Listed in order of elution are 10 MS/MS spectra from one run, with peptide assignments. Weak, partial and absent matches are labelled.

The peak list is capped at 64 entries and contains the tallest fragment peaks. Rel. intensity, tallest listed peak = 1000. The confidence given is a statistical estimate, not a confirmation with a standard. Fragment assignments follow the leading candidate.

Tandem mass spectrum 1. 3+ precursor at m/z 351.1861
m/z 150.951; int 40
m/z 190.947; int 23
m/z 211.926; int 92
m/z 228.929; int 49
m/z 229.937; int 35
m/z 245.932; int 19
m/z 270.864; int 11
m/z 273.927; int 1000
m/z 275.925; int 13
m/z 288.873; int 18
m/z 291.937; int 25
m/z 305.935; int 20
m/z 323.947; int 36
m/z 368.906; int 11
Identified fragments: none
Top hit: no confident match

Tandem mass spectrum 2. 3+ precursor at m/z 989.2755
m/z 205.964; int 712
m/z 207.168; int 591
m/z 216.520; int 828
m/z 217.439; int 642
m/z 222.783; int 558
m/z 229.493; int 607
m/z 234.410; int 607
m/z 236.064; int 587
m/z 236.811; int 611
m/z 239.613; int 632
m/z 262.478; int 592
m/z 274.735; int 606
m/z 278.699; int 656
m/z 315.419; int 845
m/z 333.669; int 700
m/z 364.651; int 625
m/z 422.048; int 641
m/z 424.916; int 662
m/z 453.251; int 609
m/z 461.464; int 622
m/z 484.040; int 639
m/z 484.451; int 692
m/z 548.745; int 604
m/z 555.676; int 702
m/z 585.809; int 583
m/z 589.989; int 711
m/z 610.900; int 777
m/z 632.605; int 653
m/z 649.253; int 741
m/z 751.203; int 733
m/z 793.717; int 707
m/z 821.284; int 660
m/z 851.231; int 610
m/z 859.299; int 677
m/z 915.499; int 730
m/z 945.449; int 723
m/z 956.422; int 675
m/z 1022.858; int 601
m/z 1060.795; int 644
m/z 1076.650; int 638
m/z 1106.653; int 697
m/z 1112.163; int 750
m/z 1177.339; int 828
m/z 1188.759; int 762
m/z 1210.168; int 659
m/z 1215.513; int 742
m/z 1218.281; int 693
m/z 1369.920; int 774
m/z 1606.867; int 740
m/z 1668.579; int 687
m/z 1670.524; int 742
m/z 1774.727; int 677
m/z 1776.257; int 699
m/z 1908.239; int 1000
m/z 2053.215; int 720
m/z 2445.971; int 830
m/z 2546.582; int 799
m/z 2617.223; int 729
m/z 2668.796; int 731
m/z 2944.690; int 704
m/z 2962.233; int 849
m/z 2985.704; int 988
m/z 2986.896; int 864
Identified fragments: none
Top hit: no peptide assigned

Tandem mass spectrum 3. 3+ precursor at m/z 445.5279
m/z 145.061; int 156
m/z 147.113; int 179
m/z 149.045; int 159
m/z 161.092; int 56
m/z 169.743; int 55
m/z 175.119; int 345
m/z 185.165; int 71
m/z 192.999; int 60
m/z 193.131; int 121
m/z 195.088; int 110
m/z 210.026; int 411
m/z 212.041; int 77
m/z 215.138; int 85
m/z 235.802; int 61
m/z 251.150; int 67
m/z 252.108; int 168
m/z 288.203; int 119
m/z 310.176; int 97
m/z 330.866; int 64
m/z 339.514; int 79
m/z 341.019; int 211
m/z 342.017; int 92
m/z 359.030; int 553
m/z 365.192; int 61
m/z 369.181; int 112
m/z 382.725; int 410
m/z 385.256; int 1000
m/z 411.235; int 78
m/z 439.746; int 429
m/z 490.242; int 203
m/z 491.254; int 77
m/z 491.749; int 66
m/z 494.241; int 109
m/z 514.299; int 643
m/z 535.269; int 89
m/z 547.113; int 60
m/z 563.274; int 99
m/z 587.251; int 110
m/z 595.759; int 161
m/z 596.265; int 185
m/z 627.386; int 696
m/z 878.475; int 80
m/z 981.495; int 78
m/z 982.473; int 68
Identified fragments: none
Top hit: no confident match

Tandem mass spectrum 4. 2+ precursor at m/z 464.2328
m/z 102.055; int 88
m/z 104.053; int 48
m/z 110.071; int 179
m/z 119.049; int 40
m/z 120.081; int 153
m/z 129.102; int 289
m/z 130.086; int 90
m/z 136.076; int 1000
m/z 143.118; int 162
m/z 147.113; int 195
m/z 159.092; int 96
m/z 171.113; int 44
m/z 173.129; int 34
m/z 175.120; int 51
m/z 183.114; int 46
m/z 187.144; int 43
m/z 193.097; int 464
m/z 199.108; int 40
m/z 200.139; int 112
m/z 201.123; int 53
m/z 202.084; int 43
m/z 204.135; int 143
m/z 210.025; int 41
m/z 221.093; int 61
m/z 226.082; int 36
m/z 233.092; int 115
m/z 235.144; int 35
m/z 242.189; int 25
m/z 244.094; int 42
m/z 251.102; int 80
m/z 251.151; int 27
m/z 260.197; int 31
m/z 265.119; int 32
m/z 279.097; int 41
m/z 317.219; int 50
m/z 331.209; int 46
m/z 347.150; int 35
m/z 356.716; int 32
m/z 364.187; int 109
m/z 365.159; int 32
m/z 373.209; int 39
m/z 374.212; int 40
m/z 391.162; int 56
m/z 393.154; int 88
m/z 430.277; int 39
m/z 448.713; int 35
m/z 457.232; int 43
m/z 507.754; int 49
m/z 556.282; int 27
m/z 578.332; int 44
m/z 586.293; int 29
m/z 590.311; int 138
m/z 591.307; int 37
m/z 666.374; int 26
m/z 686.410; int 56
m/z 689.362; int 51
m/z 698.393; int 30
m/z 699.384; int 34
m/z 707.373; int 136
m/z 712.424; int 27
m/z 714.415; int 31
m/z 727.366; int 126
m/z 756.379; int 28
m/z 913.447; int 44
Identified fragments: 147.113 y_1; 204.135 y_2; 317.219 y_3; 578.332 y_5; 707.373 y_6; 221.093 b_2; 129.102 y_1-H2O; 130.086 y_1-NH3; 689.362 y_6-H2O; 193.097 a_2; 143.118 internal-IG-CO; 171.113 internal-IG; 226.082 internal-EN-H2O; 244.094 internal-EN; 391.162 internal-ENF; 102.055 imm. E; 120.081 imm. F; 136.076 imm. Y
Top hit: GYENFIGK (prob. 85%); else anything else (prob. 15%)
Modifications: none
Bond coverage: 5 of 7
Likely co-fragmented peptide: YDPTWHC(+57.02)VVGR/3 at m/z 463.89, with 175.120 y_1; 279.097 b_2; 331.209 y_3; 430.277 y_4; 590.311 y_5; 727.366 y_6; 913.447 y_7

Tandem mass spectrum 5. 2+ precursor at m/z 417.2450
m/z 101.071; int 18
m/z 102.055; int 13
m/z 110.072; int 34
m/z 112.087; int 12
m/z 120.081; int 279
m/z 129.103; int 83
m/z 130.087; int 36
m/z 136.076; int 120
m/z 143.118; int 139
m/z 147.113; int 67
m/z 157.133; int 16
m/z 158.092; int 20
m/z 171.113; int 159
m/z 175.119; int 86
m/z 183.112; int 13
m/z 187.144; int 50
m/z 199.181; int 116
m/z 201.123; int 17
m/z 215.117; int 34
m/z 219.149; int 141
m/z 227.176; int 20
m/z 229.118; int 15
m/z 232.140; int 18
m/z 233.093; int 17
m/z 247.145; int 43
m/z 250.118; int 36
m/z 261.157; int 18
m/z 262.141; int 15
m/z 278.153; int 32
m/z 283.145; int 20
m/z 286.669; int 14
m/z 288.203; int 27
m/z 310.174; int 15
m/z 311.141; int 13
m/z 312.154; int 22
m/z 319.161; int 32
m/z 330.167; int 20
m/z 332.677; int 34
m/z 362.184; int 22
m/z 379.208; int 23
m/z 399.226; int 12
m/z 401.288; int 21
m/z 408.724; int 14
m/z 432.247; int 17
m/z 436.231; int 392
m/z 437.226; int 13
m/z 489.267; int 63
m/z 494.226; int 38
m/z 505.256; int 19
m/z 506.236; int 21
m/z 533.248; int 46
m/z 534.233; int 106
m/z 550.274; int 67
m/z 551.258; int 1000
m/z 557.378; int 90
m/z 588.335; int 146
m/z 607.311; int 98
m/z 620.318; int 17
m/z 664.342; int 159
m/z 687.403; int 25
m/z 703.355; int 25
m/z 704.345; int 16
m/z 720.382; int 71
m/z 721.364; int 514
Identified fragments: 147.113 y_1; 278.153 y_2; 494.226 y_4; 607.311 y_5; 227.176 b_2; 129.103 y_1-H2O; 130.087 y_1-NH3; 199.181 a_2; 102.055 imm. E
Top hit: LILSEMK (prob. 60%); else IIETVMK (prob. 5%); else anything else (prob. 35%)
Another sequence also explains some of the peaks.
Likely co-fragmented peptide: LGINGFGR/2 at m/z 417.24, with 171.113 b_2; 175.119 y_1; 232.140 y_2; 379.208 y_3; 436.231 y_4; 550.274 y_5; 720.382 y_7

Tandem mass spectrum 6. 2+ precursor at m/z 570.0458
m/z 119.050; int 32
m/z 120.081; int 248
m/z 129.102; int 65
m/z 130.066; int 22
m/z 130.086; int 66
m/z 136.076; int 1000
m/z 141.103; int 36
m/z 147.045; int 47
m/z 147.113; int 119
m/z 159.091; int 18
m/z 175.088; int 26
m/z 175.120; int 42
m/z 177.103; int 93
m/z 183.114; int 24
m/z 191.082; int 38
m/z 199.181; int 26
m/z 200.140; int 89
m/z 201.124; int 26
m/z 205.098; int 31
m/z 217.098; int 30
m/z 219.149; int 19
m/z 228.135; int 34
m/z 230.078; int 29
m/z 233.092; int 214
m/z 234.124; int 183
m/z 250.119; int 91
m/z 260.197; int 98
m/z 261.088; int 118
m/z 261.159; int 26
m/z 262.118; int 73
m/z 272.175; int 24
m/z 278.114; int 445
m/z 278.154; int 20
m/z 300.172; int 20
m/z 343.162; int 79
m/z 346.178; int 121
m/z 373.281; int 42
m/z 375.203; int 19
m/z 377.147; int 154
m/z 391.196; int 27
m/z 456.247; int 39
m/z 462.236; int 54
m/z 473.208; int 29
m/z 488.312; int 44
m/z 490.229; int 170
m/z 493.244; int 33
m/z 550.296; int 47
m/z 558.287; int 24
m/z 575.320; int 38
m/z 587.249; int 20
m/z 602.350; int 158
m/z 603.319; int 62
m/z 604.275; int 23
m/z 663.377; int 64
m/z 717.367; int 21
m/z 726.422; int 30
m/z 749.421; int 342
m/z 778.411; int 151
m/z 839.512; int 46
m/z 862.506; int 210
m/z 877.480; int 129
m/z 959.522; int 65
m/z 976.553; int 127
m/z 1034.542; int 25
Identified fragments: none
Top hit: unassigned

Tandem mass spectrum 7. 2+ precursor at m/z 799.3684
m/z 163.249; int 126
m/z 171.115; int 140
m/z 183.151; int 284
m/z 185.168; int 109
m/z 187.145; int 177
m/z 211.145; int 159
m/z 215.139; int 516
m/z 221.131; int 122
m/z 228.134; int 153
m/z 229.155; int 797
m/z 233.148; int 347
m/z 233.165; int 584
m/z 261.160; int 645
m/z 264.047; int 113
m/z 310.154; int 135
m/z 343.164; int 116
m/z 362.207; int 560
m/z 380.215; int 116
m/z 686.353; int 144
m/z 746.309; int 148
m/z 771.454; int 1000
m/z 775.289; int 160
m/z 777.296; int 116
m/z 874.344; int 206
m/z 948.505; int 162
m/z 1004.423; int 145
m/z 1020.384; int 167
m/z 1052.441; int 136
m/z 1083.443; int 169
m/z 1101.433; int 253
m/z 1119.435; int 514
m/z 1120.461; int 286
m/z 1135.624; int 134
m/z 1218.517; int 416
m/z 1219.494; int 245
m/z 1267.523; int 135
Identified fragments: none
Top hit: unidentified

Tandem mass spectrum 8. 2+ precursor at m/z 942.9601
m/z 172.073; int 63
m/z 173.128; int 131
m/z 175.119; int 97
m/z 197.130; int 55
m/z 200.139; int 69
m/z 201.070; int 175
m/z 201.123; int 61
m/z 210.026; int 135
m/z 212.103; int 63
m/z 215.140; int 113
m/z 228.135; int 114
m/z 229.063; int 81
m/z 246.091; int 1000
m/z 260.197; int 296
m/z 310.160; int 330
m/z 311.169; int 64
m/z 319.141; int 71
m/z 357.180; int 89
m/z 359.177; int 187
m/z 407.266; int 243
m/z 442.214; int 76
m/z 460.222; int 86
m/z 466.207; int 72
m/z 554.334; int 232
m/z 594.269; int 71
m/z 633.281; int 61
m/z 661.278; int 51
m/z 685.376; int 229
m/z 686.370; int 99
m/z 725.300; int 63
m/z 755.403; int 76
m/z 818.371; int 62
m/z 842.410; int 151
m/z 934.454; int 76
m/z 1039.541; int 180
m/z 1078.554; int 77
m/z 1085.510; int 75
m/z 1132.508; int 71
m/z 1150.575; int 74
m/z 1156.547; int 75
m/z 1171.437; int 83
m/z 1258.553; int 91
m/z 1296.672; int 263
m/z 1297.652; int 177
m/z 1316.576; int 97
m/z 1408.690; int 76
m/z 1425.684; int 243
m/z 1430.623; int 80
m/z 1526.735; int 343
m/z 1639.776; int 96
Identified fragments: none
Top hit: no reliable match

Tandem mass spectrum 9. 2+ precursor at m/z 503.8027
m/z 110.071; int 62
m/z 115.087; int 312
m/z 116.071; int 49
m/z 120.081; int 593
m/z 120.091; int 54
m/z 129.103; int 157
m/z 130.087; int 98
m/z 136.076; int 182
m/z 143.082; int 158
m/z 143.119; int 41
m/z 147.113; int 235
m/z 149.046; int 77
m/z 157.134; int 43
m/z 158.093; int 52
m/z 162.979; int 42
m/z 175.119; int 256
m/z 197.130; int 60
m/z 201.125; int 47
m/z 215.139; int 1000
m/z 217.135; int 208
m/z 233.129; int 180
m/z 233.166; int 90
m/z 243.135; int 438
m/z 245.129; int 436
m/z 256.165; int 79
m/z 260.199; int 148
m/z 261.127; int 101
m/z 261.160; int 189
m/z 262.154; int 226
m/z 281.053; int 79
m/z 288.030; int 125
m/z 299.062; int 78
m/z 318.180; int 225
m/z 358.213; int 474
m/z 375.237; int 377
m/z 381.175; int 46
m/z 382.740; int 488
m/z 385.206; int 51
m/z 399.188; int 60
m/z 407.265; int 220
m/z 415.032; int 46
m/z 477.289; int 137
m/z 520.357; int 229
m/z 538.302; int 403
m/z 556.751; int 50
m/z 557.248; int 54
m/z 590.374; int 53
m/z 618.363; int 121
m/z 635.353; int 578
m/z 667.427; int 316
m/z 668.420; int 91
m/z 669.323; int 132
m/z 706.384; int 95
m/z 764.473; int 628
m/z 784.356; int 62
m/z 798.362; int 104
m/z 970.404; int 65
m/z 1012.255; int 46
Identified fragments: 147.113 y_1; 260.199 y_2; 407.265 y_3; 520.357 y_4; 667.427 y_5; 764.473 y_6; 382.740 y_6²⁺; 243.135 b_2; 129.103 y_1-H2O; 130.087 y_1-NH3; 215.139 a_2; 358.213 internal-PFL; 120.081 imm. F
Top hit: LEPFLFLK (prob. 95%)
Modifications: none
Bond coverage: 6 of 7

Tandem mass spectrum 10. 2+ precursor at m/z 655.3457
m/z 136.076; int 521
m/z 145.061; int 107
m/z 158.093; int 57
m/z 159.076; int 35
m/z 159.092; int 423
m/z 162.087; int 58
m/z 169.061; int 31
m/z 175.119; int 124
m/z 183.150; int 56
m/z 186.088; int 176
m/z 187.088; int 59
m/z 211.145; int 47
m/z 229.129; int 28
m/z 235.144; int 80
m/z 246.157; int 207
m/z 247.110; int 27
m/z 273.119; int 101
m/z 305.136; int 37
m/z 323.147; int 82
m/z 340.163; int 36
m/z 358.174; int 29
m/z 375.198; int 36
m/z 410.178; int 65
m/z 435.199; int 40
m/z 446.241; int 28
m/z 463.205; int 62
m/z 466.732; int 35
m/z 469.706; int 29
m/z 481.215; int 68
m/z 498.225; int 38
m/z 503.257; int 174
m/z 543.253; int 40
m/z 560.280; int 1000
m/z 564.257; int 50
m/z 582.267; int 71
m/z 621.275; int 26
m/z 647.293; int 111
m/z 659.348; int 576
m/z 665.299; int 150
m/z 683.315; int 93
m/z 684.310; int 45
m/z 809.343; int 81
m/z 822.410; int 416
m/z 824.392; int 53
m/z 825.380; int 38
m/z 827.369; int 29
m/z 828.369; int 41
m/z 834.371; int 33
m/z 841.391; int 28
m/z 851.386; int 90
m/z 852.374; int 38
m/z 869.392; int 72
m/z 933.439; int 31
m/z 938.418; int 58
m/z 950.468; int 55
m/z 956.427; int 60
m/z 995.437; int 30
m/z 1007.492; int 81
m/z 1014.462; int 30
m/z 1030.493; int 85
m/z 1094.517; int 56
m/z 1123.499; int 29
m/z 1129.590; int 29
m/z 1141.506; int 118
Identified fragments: none
Top hit: none found
Seems to contain ions of: NAHSATTWSGQYVGGAEAR/3 at m/z 654.98, with 175.119 y_1; 186.088 b_2; 246.157 y_2; 323.147 b_3; 375.198 y_3; 410.178 b_4; 481.215 b_5; 503.257 y_5; 560.280 y_6; 582.267 b_6; 659.348 y_7; 683.315 b_7; 822.410 y_8; 869.392 b_8; 950.468 y_9; 956.427 b_9; 1007.492 y_10; 1094.517 y_11; 1141.506 b_11

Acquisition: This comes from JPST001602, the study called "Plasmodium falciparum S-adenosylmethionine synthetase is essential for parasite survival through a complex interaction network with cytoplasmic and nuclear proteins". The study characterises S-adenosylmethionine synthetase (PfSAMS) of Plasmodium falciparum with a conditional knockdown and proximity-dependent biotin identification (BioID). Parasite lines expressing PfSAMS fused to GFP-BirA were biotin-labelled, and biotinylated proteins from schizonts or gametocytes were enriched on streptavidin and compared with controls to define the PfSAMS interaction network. Sample conditions: organism: Plasmodium falciparum; strain: NF54; extract: streptavidin pull-down of biotinylated proteins; method: nanoLC-MS/MS Orbitrap Exploris 480 DDA positive mode. Proteins were proteolysed with trypsin. Method used for fragmentation: HCD.